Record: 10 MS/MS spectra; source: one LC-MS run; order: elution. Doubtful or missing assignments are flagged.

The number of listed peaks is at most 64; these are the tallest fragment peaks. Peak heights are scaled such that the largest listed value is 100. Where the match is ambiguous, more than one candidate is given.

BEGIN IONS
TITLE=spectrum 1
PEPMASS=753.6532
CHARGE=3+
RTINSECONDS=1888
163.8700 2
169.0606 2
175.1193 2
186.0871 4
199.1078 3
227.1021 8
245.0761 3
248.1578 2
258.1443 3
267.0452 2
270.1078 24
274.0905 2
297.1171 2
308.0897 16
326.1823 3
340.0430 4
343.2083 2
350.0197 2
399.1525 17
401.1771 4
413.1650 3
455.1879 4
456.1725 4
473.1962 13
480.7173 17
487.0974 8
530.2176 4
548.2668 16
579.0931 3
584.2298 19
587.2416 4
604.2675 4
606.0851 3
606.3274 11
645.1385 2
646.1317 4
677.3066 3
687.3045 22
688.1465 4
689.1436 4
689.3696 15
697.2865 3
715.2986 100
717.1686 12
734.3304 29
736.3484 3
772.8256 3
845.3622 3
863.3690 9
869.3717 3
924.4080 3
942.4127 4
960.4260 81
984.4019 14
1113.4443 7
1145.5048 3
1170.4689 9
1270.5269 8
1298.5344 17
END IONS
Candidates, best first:
  REDEGQPGDEGQPEGEGSQEK picked at isotope +1 - 99%
Fragment ions: 186.0871 (internal GQ); 199.1078 (internal PE-28); 227.1021 (internal PE); 245.0761 (internal ED); 258.1443 (y2-18); 270.1078 (internal PGD); 399.1525 (internal PGDE); 401.1771 (b3); 413.1650 (internal PEGE); 456.1725 (internal PGDEG); 480.7173 (y9(2+)); 530.2176 (b4); 548.2668 (y5); 584.2298 (internal PGDEGQ); 587.2416 (b5); 677.3066 (y6); 687.3045 (a6); 697.2865 (b6-18); 715.2986 (b6); 734.3304 (y7); 845.3622 (y8-18); 863.3690 (y8); 869.3717 (b8); 942.4127 (y9-18); 960.4260 (y9); 984.4019 (b9); 1113.4443 (b10); 1145.5048 (y11); 1170.4689 (b11); 1270.5269 (a12); 1298.5344 (b12)

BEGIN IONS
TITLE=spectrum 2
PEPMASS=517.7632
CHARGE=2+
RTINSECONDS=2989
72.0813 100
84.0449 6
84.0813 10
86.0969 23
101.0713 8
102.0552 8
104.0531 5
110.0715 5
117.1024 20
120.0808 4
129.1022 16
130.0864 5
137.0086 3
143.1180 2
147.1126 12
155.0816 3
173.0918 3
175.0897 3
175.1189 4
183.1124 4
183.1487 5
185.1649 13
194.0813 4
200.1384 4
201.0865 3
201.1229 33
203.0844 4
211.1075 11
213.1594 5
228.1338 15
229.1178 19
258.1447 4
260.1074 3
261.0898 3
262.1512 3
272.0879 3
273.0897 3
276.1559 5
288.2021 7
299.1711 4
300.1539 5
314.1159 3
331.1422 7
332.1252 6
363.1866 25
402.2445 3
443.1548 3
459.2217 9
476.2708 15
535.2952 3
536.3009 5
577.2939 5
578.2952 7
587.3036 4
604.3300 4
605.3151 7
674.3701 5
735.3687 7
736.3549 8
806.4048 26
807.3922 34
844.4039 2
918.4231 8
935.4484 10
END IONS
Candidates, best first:
  VQAMQ[Deamidated]ISEK - 80%
  VQ[Deamidated]AMQISEK - 15%
Fragment ions (first sequence): 72.0813 (immonium V); 84.0449 (immonium E-18); 84.0813 (immonium K-17); 86.0969 (immonium L/I); 101.0713 (immonium Q); 102.0552 (immonium E); 104.0531 (immonium M); 129.1022 (y1-18); 130.0864 (y1-17); 147.1126 (y1); 175.0897 (internal AM-28); 183.1124 (internal IS-18); 200.1384 (a2); 201.1229 (internal IS); 203.0844 (internal AM); 211.1075 (b2-17); 228.1338 (b2); 258.1447 (y2-18); 261.0898 (internal MQ[Deamidated]); 276.1559 (y2); 299.1711 (b3); 331.1422 (internal QAM); 332.1252 (internal AMQ[Deamidated]); 363.1866 (y3); 459.2217 (y8-18(2+)); 476.2708 (y4); 587.3036 (y5-18); 605.3151 (y5); 736.3549 (y6); 807.3922 (y7); 918.4231 (y8-17); 935.4484 (y8)

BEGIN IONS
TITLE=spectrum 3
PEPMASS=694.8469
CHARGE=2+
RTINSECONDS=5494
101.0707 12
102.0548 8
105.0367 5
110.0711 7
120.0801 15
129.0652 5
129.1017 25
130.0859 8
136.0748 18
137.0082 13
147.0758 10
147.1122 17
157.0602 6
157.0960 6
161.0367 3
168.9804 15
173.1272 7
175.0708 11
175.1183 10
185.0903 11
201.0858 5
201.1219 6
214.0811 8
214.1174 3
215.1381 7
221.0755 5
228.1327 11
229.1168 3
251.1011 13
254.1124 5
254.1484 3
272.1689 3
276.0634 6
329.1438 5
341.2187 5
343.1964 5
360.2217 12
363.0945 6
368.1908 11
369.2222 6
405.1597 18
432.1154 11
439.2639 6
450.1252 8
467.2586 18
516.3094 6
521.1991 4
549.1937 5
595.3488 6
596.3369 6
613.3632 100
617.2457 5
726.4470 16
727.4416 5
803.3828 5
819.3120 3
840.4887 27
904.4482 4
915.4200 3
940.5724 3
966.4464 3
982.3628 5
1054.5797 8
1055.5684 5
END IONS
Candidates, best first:
  SSGCDVNLPGVNVK - 99%
Fragment ions: 129.1017 (y1-18); 130.0859 (y1-17); 147.0758 (a2); 147.1122 (y1); 157.0602 (b2-18); 157.0960 (internal GV); 161.0367 (internal GC); 175.0708 (b2); 214.0811 (b3-18); 214.1174 (internal VN); 228.1327 (internal NL); 254.1484 (internal PGV); 276.0634 (internal GCD); 329.1438 (internal DVN); 343.1964 (y3-17); 360.2217 (y3); 363.0945 (internal SGCD); 368.1908 (internal PGVN); 432.1154 (b5-18); 450.1252 (b5); 467.2586 (internal PGVNV); 516.3094 (y5); 521.1991 (a6); 549.1937 (b6); 596.3369 (y6-17); 613.3632 (y6); 726.4470 (y7); 840.4887 (y8); 1054.5797 (y10)

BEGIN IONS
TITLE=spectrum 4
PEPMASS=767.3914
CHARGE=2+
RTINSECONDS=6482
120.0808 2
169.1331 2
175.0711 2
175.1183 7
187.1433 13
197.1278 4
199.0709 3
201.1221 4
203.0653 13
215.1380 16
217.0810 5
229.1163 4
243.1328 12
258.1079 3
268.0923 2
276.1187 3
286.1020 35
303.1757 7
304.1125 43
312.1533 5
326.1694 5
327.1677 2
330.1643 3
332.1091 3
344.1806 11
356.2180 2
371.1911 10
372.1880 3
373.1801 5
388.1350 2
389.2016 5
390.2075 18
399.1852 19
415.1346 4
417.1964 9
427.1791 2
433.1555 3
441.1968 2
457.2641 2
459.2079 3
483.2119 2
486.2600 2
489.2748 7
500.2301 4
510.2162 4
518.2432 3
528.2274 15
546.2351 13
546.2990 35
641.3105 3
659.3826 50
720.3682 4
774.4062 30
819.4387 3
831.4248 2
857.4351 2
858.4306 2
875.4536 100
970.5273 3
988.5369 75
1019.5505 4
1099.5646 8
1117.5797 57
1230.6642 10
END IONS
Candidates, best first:
  SDTLQ[Deamidated]ITDLGVSGAR - 99%
Fragment ions: 175.0711 (a2); 175.1183 (y1); 187.1433 (internal TL-28); 197.1278 (internal TL-18); 199.0709 (internal DT-18); 201.1221 (internal DL-28); 203.0653 (b2); 215.1380 (internal TL); 217.0810 (internal DT); 229.1163 (internal DL); 243.1328 (internal LQ[Deamidated]); 276.1187 (a3); 286.1020 (b3-18); 303.1757 (y3); 304.1125 (b3); 312.1533 (internal DTL-18); 326.1694 (internal TLQ[Deamidated]-18); 330.1643 (internal DTL); 344.1806 (internal TLQ[Deamidated]); 356.2180 (internal LQ[Deamidated]I); 373.1801 (y4-17); 389.2016 (a4); 390.2075 (y4); 399.1852 (b4-18); 417.1964 (b4); 457.2641 (internal TLQ[Deamidated]I); 459.2079 (internal DTLQ[Deamidated]); 486.2600 (y10-17(2+)); 489.2748 (y5); 518.2432 (a5); 528.2274 (b5-18); 546.2351 (b5); 546.2990 (y6); 641.3105 (b6-18); 659.3826 (y7); 774.4062 (y8); 857.4351 (y9-18); 858.4306 (y9-17); 875.4536 (y9); 970.5273 (y10-18); 988.5369 (y10); 1099.5646 (y11-18); 1117.5797 (y11); 1230.6642 (y12)

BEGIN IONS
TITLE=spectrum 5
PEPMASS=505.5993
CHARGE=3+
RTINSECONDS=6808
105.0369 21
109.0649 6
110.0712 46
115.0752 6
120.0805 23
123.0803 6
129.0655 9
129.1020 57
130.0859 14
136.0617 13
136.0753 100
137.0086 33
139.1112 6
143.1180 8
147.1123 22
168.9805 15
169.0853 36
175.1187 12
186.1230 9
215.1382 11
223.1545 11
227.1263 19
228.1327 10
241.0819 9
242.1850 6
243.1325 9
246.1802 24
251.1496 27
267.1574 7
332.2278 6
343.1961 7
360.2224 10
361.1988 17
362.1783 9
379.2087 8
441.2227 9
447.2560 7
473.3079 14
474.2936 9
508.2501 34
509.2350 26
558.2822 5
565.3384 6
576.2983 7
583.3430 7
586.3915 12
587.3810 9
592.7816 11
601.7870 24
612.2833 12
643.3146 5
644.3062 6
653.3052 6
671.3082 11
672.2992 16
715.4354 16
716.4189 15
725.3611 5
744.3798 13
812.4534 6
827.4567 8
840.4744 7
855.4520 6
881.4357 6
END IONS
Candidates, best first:
  HLQEYQ[Deamidated]ELLNVK - 80%
Fragment ions: 110.0712 (immonium H); 129.1020 (y1-18); 130.0859 (y1-17); 136.0753 (immonium Y); 147.1123 (y1); 215.1382 (internal EL-28); 223.1545 (a2); 228.1327 (internal LN); 243.1325 (internal EL); 246.1802 (y2); 251.1496 (b2); 343.1961 (y3-17); 360.2224 (y3); 361.1988 (b3-18); 362.1783 (b3-17); 379.2087 (b3); 473.3079 (y4); 508.2501 (b4); 586.3915 (y5); 643.3146 (a5); 653.3052 (b5-18); 671.3082 (b5); 715.4354 (y6); 827.4567 (y7-17)

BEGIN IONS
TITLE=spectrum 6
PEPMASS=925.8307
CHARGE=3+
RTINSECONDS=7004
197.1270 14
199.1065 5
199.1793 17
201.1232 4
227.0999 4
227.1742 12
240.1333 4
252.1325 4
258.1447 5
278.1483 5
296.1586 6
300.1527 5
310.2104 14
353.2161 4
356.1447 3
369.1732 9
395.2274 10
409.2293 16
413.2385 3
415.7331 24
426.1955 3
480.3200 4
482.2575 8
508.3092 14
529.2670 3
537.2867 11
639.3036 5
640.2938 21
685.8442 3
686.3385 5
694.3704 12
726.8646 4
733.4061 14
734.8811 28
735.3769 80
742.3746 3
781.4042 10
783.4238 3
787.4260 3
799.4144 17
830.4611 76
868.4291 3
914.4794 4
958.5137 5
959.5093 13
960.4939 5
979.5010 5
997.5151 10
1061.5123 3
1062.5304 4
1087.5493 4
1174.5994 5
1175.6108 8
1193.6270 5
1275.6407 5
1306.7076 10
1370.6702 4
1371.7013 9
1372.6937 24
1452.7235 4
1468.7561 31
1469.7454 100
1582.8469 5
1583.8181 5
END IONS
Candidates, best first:
  LLEGSLGEPTPVLPPTSQQ[Deamidated]PPVGAPHR - 60%
  LLEGSLGEPTPVLPPTSQ[Deamidated]QPPVGAPHR - 40%
Fragment ions (first sequence): 197.1270 (internal PV); 199.1065 (internal PT); 199.1793 (a2); 201.1232 (internal SL); 227.0999 (internal EP); 227.1742 (b2); 240.1333 (internal GSL-18); 258.1447 (internal GSL); 278.1483 (internal PTP-18); 296.1586 (internal PTP); 300.1527 (internal LEG); 310.2104 (internal PVL); 395.2274 (b4-18); 409.2293 (y3); 413.2385 (b4); 415.7331 (y8(2+)); 482.2575 (b5-18); 508.3092 (internal PTPVL); 537.2867 (y5); 640.2938 (internal PPTSQQ[Deamidated]); 726.8646 (y14-17(2+)); 733.4061 (y7); 735.3769 (y14(2+)); 781.4042 (b8-18); 799.4144 (b8); 830.4611 (y8); 959.5093 (y9); 979.5010 (b10-18); 997.5151 (b10); 1087.5493 (y10); 1174.5994 (y11); 1193.6270 (b12); 1275.6407 (y12); 1306.7076 (b13); 1372.6937 (y13); 1452.7235 (y14-17); 1469.7454 (y14)

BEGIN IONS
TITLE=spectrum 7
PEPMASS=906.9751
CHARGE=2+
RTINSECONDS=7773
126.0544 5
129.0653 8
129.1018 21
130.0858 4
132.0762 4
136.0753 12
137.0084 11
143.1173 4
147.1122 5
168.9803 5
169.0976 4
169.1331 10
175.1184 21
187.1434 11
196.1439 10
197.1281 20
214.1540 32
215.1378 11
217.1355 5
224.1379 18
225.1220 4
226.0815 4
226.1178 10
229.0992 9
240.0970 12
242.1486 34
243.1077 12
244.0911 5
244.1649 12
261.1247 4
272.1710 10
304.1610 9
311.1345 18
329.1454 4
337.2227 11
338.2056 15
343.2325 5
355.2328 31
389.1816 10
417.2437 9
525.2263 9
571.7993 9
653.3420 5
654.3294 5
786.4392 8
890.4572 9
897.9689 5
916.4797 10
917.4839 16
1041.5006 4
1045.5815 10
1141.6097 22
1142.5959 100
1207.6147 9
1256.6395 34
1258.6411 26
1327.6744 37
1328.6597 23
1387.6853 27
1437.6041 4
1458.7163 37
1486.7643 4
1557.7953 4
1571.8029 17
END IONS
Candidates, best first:
  QLIMANPQMQQLIQ[Deamidated]R - 99%
Fragment ions: 175.1184 (y1); 214.1540 (a2); 224.1379 (b2-18); 225.1220 (b2-17); 226.1178 (internal PQ); 242.1486 (b2); 304.1610 (y2); 337.2227 (b3-18); 338.2056 (b3-17); 355.2328 (b3); 417.2437 (y3); 571.7993 (y9(2+)); 653.3420 (b6-18); 654.3294 (b6-17); 786.4392 (y6); 897.9689 (p-18(2+)); 917.4839 (y7); 1142.5959 (y9); 1256.6395 (y10); 1327.6744 (y11); 1458.7163 (y12); 1571.8029 (y13)

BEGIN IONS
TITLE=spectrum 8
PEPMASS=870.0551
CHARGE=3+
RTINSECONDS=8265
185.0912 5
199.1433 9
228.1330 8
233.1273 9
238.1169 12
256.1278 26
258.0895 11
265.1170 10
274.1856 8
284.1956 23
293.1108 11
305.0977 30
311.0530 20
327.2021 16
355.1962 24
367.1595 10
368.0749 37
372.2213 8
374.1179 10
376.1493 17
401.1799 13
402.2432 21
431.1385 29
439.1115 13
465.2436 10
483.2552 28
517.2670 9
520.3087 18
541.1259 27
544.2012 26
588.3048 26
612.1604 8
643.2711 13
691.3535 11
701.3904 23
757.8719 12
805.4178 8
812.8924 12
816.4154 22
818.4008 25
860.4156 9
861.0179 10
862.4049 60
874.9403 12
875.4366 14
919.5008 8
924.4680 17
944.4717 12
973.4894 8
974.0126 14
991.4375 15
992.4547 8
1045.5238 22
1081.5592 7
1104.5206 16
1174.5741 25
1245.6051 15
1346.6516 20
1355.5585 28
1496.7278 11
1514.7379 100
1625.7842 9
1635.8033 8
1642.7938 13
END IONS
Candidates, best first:
  SQ[Deamidated]EATETAPSC[Carbamidomethyl]VGDMADTPRDAGLK - 50%
  SQEATETAPSC[Carbamidomethyl]VGDMADTPRDAGLK picked at isotope +1 - 10%
Fragment ions (first sequence): 1174.5741 (y11); 1346.6516 (y13)

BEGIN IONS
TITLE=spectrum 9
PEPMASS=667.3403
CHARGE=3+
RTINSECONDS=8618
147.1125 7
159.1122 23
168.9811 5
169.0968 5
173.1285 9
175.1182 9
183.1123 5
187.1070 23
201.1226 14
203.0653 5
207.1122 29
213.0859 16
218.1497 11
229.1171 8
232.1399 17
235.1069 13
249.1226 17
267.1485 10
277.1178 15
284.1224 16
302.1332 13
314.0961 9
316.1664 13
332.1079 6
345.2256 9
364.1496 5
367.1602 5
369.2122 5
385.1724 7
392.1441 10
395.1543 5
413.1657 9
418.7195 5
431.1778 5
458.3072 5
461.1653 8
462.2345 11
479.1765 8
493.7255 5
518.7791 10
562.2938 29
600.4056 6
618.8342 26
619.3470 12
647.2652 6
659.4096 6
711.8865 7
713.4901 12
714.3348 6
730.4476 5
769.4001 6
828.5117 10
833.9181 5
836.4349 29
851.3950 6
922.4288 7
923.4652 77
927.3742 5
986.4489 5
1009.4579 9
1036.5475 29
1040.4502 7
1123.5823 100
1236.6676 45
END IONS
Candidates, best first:
  VSFEDSVISLSGD[Dehydrated]HSIIGR - 75%
  VSFEDSVISLSGDHS[Dehydrated]IIGR - 10%
Fragment ions (first sequence): 159.1122 (a2); 169.0968 (b2-18); 173.1285 (internal IS-28); 175.1182 (y1); 183.1123 (internal IS-18); 187.1070 (b2); 201.1226 (internal IS); 203.0653 (internal DS); 207.1122 (internal SF-28); 232.1399 (y2); 235.1069 (internal SF); 249.1226 (internal FE-28); 277.1178 (internal FE); 284.1224 (internal DSV-18); 302.1332 (internal DSV); 314.0961 (internal EDS-18); 316.1664 (b3-18); 332.1079 (internal EDS); 345.2256 (y3); 364.1496 (internal SFE); 392.1441 (internal FED); 418.7195 (y8(2+)); 431.1778 (internal EDSV); 458.3072 (y4); 462.2345 (y9(2+)); 479.1765 (internal SFED); 518.7791 (y10(2+)); 562.2938 (y11(2+)); 618.8342 (y12(2+)); 647.2652 (b6-18); 711.8865 (y14(2+)); 769.4001 (y15(2+)); 833.9181 (y16(2+)); 836.4349 (y8); 923.4652 (y9); 1036.5475 (y10); 1123.5823 (y11); 1236.6676 (y12)

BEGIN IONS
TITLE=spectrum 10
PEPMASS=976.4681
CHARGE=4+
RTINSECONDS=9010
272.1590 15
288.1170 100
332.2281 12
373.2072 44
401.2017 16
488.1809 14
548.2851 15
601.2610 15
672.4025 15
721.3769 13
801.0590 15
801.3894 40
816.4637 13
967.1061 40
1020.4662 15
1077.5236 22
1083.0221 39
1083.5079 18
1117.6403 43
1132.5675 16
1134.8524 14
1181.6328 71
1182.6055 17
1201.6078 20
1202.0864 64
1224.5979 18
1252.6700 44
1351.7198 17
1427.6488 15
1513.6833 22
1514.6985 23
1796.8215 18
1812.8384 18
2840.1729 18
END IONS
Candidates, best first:
  TEGITGPPPDSLKPMGPDDAIDALSSDFTC[Carbamidomethyl]GSPTAAGKK picked at isotope +1 - 60%
Fragment ions: 272.1590 (internal GIT); 288.1170 (b3); 332.2281 (y3); 373.2072 (a4); 401.2017 (b4); 672.4025 (y7); 1077.5236 (y11); 1224.5979 (y12); 1513.6833 (y15); 1514.6985 (y15+i); 1812.8384 (y18)

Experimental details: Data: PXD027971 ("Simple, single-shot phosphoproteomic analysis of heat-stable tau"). Species listed for the study: Macaca mulatta and Rattus norvegicus. Experimental condition: material: dorsolateral prefrontal cortex; time: 15.5 years of age; age group: young; extract: heat-stable fraction, total lysate (unenriched). Digest: trypsin. The spectra were recorded on Q Exactive.